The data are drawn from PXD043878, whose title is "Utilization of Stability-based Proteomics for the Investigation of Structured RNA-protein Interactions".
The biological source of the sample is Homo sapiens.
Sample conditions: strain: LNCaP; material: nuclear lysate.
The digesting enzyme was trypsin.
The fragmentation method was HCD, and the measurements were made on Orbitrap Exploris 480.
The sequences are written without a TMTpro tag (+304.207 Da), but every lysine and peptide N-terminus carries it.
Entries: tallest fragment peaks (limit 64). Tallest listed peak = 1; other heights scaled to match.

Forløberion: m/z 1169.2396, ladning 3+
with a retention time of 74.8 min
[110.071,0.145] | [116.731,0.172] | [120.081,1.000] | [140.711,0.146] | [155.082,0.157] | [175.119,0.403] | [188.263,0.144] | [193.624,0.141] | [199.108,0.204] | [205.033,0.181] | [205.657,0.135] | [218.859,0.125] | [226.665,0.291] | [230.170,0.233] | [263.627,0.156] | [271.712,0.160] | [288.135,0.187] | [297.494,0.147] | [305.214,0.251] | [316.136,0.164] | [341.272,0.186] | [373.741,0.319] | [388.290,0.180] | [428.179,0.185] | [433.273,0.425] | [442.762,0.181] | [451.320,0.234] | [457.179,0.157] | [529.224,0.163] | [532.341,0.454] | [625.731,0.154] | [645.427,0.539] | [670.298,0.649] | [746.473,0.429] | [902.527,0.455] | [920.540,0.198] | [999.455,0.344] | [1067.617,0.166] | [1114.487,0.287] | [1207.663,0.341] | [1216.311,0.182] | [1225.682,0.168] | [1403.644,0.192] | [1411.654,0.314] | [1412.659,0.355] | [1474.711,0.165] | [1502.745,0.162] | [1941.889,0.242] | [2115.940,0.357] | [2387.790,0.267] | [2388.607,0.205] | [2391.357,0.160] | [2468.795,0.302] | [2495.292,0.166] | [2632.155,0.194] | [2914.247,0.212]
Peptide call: QVLTSSFASMPLPGSGETPTVDTIDSYMNR
Est. probability: 90%
Lower-ranked matches: nothing close
Elemental formula: C145[13C]7H242N36[15N]2O52S2 | Theoretical neutral mass: 3504.7077 Da | Precursor mass error: -3.1 ppm | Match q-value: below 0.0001 | From protein: High mobility group protein 20A (HMG20A, Q9NP66) | Taxon: Homo sapiens | Observed mass: 3504.697 Da | Order not shown by the fragments: A8-S9, M10-T18, P19-V21, T23-D25, S26-N29
Peaks accounted for:
120.081  imm(F)
155.082  internal PG
175.119  y1
199.108  internal TP
305.214  cleaved tag
316.136  internal SMP
428.179  internal PGSGE
433.273  b1
529.224  internal PGSGET
532.341  b2
645.427  b3
670.298  y5
746.473  b4
902.527  b6-H2O
920.540  b6
999.455  y8
1067.617  b7
1114.487  y9
1207.663  b9-H2O
1225.682  b9
1411.654  y12
1412.659  y12 M+1